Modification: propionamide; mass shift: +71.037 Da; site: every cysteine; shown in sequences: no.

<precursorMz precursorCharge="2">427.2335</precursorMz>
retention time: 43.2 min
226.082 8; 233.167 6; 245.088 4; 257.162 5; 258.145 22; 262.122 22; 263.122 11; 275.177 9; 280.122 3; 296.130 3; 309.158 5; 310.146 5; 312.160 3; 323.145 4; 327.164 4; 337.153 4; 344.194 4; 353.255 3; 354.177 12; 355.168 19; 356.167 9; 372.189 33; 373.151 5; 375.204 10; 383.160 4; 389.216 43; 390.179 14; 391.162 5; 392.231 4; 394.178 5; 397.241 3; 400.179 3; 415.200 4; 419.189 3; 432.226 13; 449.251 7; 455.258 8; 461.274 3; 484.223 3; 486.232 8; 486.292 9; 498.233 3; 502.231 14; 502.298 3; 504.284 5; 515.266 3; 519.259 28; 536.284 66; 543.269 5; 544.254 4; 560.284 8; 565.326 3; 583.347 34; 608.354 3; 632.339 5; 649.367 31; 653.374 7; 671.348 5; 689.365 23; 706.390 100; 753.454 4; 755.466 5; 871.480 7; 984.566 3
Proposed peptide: FGIFNQK
P(correct): 0.99
Mods: none | Monoisotopic mass: 852.4494 Da | Mass error: +3.6 ppm | Share of listed intensity explained: 54% | Backbone bonds with an ion: 4 of 6 | Cleavage: one end was not made by the enzyme | Residues the ladder does not order: N5-K7
Peak assignments: 257.162 -> y2-H2O, 258.145 -> y2-NH3, 372.189 -> y3-NH3, 375.204 -> IFN internal, 389.216 -> y3, 390.179 -> FNQ internal, 432.226 -> GIFN internal, 519.259 -> y4-NH3, 536.284 -> y4, 632.339 -> y5-NH3, 649.367 -> y5, 689.365 -> y6-NH3, 706.390 -> y6

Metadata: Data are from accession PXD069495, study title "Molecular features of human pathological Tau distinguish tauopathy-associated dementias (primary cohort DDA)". Derived from Homo sapiens. Sample conditions: material: cerebral cortex; clinical group: Alzheimer disease; extract: sarkosyl-insoluble fraction. Proteins were cut into peptides with trypsin. The data come from timsTOF Pro.